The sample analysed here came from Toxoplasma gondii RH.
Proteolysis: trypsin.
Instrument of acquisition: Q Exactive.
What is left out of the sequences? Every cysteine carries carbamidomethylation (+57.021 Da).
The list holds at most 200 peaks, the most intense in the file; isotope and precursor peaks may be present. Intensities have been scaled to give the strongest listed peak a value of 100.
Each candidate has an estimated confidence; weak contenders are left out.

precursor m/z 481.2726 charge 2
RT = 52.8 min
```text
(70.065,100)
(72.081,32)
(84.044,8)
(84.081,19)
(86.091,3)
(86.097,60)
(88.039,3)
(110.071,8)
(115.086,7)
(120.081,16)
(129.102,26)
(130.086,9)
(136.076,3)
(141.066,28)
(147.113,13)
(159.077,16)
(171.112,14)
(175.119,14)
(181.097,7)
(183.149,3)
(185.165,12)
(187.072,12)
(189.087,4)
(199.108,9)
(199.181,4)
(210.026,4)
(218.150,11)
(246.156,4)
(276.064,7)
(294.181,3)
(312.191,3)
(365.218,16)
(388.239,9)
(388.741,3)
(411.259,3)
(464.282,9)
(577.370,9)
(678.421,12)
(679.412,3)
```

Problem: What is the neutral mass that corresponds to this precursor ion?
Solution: Using (m/z − 1.00728) × 2, the mass is 960.531 Da.

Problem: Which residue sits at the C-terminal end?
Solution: Lysine, K.

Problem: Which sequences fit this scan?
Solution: ADPTLVFAK (99%)

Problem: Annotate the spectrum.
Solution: 70.07: P immonium | 86.10: L/I immonium | 72.08: V immonium | 129.10: y1-H2O+ | 84.08: K-NH3 immonium | 120.08: F immonium | 159.08: a2+ | 365.22: y3+ | 171.11: internal PT-CO | 147.11: y1+ | 187.07: b2+ | 678.42: y6+ | 218.15: y2+ | 199.11: internal PT | 464.28: y4+ | 388.24: y7++ | 577.37: y5+ | 130.09: y1-NH3+ | 181.10: internal PT-H2O | 312.19: internal PTL | 294.18: internal PTL-H2O | 388.74: y7++ iso1 | 411.26: internal PTLV | 88.04: D immonium

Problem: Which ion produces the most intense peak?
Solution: It is P immonium at m/z 70.065: the immonium ion of proline.